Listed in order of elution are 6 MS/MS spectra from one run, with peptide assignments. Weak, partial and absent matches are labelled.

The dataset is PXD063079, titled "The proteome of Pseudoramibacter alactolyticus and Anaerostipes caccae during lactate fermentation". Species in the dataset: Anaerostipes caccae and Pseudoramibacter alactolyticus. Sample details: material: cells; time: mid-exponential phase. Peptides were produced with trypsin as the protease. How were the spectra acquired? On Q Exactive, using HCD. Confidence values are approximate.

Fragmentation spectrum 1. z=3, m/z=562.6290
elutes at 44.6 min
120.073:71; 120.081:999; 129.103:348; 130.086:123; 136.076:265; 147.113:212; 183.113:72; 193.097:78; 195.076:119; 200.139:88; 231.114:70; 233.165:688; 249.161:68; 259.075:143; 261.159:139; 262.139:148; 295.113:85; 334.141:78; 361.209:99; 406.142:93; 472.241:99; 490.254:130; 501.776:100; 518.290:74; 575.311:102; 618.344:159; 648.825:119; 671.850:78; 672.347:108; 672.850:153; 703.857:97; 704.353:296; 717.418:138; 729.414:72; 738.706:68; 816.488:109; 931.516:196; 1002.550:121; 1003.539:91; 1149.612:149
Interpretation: FIQM[Oxidation]FADVVKEVDK via the M+1 peak
Estimated confidence: 0.99
Peaks accounted for: 120.081 Imm-F, 129.103 y1-H2O, 130.086 y1-NH3, 147.113 y1, 233.165 a2, 261.159 b2, 262.139 y2, 295.113 internal-M[Oxidation]F, 334.141 internal-FAD, 361.209 y3, 472.241 y4-H2O, 490.254 y4, 501.776 y9^2, 575.311 y10^2, 618.344 y5, 648.825 y11^2, 703.857 b12-NH3^2, 704.353 y12-NH3^2, 717.418 y6, 816.488 y7, 931.516 y8, 1002.550 y9, 1149.612 y10

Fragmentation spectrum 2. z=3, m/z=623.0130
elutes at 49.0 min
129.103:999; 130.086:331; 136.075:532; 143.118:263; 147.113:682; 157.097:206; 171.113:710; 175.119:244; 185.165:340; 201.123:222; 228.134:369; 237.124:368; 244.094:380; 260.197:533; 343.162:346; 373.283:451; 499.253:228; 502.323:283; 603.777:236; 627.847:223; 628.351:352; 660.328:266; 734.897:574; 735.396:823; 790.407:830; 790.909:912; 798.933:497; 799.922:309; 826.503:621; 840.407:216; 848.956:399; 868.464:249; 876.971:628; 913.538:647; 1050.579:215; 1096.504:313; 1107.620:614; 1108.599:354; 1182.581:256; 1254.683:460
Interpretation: LGVQDVFGHSGPAVELIK via the M+1 peak
Estimated confidence: 0.99
Peaks accounted for: 129.103 y1-H2O, 130.086 y1-NH3, 143.118 a2, 147.113 y1, 157.097 internal-GV, 171.113 b2, 228.134 internal-VQ, 244.094 internal-QD, 260.197 y2, 343.162 internal-VQD, 373.283 y3, 502.323 y4, 627.847 y12^2, 628.351 y12^2 iso1, 734.897 y14^2, 735.396 y14^2 iso1, 790.407 y15-NH3^2, 790.909 y15-NH3^2 iso1, 798.933 y15^2, 826.503 y8, 868.464 y17-NH3^2, 876.971 y17^2, 913.538 y9, 1107.620 y11, 1254.683 y12

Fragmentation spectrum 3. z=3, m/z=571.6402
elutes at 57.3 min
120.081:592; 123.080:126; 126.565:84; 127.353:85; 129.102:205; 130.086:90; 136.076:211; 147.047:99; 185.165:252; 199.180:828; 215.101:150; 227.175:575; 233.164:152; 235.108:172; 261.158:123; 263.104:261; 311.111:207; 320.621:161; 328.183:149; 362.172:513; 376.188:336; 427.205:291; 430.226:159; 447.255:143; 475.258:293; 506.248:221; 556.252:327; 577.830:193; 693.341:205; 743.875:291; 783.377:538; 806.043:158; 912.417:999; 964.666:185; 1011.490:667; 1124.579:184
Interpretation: ILVDFLVENIEHRD via the M+1 peak
Estimated confidence: 0.99
Peaks accounted for: 120.081 Imm-F, 199.180 a2, 227.175 b2, 235.108 internal-DF-CO, 263.104 internal-DF, 362.172 internal-VDF, 376.188 internal-DFL, 427.205 y3, 475.258 internal-LVDF, 506.248 y8^2, 556.252 y4, 783.377 y6, 912.417 y7, 1011.490 y8, 1124.579 y9

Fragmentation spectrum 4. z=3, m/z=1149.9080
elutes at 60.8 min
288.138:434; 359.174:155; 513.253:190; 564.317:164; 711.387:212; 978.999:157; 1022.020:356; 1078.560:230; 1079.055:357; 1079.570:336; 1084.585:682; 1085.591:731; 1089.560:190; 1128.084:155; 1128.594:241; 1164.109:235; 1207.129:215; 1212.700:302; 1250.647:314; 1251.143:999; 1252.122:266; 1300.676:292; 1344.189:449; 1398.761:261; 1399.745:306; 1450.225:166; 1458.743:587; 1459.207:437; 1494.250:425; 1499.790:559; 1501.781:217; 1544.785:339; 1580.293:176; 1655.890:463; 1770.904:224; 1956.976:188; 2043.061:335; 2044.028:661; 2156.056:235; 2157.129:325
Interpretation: GMVATANDSVSSAVISN[Deamidated]ADGVTGEKPLYFFLER via the M+1 peak
Estimated confidence: 0.90
Peaks accounted for: 288.138 b3, 359.174 b4, 513.253 b6-H2O, 564.317 y4, 711.387 y5, 978.999 y17^2, 1079.055 y19^2, 1084.585 y8, 1085.591 y8 iso1, 1128.594 y20^2, 1164.109 y21^2, 1212.700 y9, 1251.143 y23^2, 1300.676 y24^2, 1344.189 y25^2, 1398.761 y11, 1450.225 y27-NH3^2, 1458.743 y27^2, 1494.250 y28^2, 1499.790 y12, 1544.785 y29^2, 1580.293 y30^2, 1655.890 y14, 1770.904 y15, 1956.976 y17, 2044.028 y18, 2157.129 y19

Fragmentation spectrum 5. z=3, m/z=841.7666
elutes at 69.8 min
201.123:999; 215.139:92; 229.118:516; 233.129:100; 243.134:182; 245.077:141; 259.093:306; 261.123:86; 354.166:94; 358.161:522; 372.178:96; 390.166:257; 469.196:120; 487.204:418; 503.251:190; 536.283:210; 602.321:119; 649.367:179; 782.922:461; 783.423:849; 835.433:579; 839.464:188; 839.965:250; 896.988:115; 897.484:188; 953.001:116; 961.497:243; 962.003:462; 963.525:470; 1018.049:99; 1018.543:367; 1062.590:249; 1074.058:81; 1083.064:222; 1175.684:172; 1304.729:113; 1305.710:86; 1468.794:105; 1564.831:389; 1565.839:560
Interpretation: DLEEIEDLPYELVKGELPTYR via the M+2 peak
Estimated confidence: 0.99
Peaks accounted for: 201.123 a2, 215.139 internal-LE-CO, 229.118 b2, 233.129 internal-PY-CO, 243.134 internal-LE, 245.077 internal-ED, 259.093 internal-EE, 261.123 internal-PY, 354.166 internal-LEE-H2O, 358.161 b3, 372.178 internal-LEE, 390.166 internal-PYE, 469.196 b4-H2O, 487.204 b4, 503.251 internal-LPYE, 536.283 y4, 602.321 internal-PYELV, 649.367 y5, 782.922 y13^2, 783.423 y13^2 iso1, 835.433 y7, 839.464 y14^2, 839.965 y14^2 iso1, 896.988 y15^2, 897.484 y15^2 iso1, 961.497 y16^2, 962.003 y16^2 iso1, 963.525 y8, 1018.049 y17^2, 1018.543 y17^2 iso1, 1062.590 y9, 1074.058 y18-NH3^2, 1175.684 y10, 1304.729 y11, 1564.831 y13, 1565.839 y13 iso1

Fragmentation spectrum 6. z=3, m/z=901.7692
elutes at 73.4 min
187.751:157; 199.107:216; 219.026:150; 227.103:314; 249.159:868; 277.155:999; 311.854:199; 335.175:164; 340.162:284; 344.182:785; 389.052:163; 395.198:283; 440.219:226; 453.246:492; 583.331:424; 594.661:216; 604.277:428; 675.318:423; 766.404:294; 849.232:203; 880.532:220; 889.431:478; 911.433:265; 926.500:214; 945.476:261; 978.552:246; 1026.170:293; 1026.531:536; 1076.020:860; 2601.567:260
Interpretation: LYYLGGEEPEEFMHQIASYLNAK via the M+1 peak
Estimated confidence: 0.60
Peaks accounted for: 249.159 a2, 277.155 b2, 440.219 b3, 766.404 y7, 889.431 y15^2